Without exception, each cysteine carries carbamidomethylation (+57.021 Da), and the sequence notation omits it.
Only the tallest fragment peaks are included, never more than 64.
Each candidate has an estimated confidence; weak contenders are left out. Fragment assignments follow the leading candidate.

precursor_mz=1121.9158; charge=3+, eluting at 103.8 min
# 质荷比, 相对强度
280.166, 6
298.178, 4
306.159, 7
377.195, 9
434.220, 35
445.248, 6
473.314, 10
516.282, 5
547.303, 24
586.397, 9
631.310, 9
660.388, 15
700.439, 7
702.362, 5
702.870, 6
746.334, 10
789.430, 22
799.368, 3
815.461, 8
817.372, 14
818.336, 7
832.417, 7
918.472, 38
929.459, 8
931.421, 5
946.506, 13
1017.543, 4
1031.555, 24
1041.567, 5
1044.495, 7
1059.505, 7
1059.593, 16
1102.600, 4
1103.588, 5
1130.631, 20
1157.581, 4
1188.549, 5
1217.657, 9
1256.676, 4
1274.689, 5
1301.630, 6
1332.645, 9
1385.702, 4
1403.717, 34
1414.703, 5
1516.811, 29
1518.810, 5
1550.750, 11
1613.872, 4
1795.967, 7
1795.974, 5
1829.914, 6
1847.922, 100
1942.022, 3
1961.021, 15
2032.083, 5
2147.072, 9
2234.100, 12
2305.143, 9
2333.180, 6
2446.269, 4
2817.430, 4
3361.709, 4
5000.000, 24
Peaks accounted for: 306.159 = y2 +MR, 377.195 = y3 +A, 434.220 = y4 +G, 547.303 = y5 +I, 660.388 = y6 +I, 789.430 = y7 +E, 918.472 = y8 +E, 1031.555 = y9 +I, 516.282 = y9^2+, 1102.600 = y10 +A, 1332.645 = y12 +DD, 1550.750 = y14 +FA, 832.417 = y15^2+ +L, 1847.922 = y17 +PS, 2234.100 = y21, 2305.143 = y22 +A, 473.314 = b4, 586.397 = b5 +I, 700.439 = b6 +N, 815.461 = b7 +D, 946.506 = b8 +M, 1059.593 = b9 +L, 1130.631 = b10 +A, 1217.657 = b11 +S, 1274.689 = b12 +G, 1403.717 = b13 +E, 1516.811 = b14 +I, 1613.872 = b15 +P, 2032.083 = b19, 2333.180 = b22 +DDA, 2446.269 = b23 +I, 2817.430 = b26 +EEI, 1829.914 = y17-18, 1256.676 = b12-18, 1385.702 = b13-18, 1795.967 = b17-18, 280.166 = internal IPS-18, 298.178 = internal IPS, 445.248 = internal PSLF, 631.310 = internal PSLFAD
Leading candidate: FLVLINDMLASGEIPSLFADDAIEEIIGAMR, firm
Modified residues: none; Chemical formula: C151H243N35O47S2; Precursor mass error: +3.4 ppm; Bonds covered: 24 of 30; Measured neutral mass: 3362.726 Da; Order not shown by the fragments: F1-L4, F18-A19, M30-R31

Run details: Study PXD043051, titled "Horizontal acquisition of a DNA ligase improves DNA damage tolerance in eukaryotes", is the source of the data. The sample was prepared from Adineta vaga. Conditions of this sample: material: whole animal soluble protein extract. Digestion protease: trypsin. The data come from timsTOF Pro.